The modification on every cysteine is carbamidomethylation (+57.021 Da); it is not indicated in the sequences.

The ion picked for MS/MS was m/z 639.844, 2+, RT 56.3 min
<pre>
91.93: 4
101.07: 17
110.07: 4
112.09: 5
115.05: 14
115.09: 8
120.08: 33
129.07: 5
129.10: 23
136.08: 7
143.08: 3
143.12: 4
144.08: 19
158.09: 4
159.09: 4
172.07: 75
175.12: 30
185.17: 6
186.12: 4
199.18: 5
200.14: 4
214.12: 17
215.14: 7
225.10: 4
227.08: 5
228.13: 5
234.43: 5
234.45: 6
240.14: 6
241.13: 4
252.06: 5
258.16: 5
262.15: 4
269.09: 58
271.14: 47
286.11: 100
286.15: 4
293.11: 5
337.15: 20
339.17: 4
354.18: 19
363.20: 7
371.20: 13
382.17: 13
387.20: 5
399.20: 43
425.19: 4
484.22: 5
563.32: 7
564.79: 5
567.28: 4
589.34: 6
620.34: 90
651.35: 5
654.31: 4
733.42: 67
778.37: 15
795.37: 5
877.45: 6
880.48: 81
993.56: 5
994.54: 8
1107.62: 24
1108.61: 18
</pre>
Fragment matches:
y1 +R	175.12
y2 +S	262.15
y3 +T	363.20
y5 +SL	563.32
y6 +G	620.34
y7 +L	733.42
y8 +F	880.48
y9 +L	993.56
y10 +N	1107.62
b1 +[+43.0058]-Q	172.07
b2 +N	286.11
b3 +L	399.20
y1-NH3	158.09
b2-NH3	269.09
b3-NH3	382.17
a1	144.08
a3	371.20
NL-CO internal	200.14
LT internal	215.14
NL internal	228.13
imm(Q)	101.07
imm(R-NH3)	112.09
imm(F)	120.08
Suggested sequence: [+43.0058]-QNLFLGSLTSR (near certain)
Modifications: carbamylation on the N-terminus; Formula: C55H91N17O18; Calculated mass: 1277.6728 Da; Protein's organism: Homo sapiens; Residues the ladder does not order: S7-L8

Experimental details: The analysed material came from Homo sapiens. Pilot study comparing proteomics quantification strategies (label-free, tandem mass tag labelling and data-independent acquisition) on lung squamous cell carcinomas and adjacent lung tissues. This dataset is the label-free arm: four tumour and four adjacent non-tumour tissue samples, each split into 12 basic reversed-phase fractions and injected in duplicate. Experimental condition: material: lung tissue; clinical group: lung squamous cell carcinoma tumor; method: label-free LC-MS/MS, Q Exactive, basic reversed-phase fractionation; fraction: bRPLC fraction 08. The proteins had been digested by trypsin. These are HCD spectra.